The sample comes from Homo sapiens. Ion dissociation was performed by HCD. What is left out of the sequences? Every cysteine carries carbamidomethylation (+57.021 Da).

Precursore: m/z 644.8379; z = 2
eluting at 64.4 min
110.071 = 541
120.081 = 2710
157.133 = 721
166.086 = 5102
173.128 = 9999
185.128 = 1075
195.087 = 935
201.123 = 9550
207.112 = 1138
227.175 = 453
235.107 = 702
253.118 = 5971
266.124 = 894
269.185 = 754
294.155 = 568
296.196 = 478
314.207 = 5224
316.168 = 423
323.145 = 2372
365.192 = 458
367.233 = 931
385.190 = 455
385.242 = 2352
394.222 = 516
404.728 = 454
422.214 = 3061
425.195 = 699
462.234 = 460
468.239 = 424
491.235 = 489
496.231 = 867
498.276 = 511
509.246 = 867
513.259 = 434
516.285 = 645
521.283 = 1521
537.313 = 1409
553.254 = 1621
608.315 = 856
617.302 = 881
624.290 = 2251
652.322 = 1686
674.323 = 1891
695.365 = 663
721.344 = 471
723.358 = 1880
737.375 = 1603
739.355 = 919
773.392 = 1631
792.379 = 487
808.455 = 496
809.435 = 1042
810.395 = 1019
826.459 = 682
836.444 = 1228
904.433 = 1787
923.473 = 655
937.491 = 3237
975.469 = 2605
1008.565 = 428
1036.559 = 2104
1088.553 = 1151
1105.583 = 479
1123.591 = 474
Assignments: 166.086 = y1 +F | 253.118 = y2 +S | 617.302 = y5 +HQV | 674.323 = y6 +G | 773.392 = y7 +V | 904.433 = y8 +M | 975.469 = y9 +A | 1088.553 = y10 +L | 201.123 = b2 +SL | 314.207 = b3 +L | 385.242 = b4 +A | 516.285 = b5 +M | 809.435 = b8 +VGH | 937.491 = b9 +Q | 1036.559 = b10 +V | 1123.591 = b11 +S | 235.107 = y2-18 | 462.234 = y4-18 | 296.196 = b3-18 | 367.233 = b4-18 | 498.276 = b5-18 | 1105.583 = b11-18 | 173.128 = a2 | 1008.565 = a10 | 157.133 = LA-28 internal | 185.128 = LA internal | 195.087 = GH internal | 227.175 = LL internal | 266.124 = HQ internal | 294.155 = VGH internal | 316.168 = LAM internal | 323.145 = GHQ internal | 365.192 = HQV internal | 422.214 = VGHQ internal | 425.195 = MVGH internal | 110.071 = H immonium | 120.081 = F immonium
Peptide call: SLLAMVGHQVSF 99%
Calculated mass: 1287.6645 Da | Matched intensity: 74% | Backbone bonds with an ion: 10 of 11 | Protein match: Gem-associated protein 7 (GEMIN7, Q9H840) | Species: Homo sapiens | Neutral mass: 1287.661 Da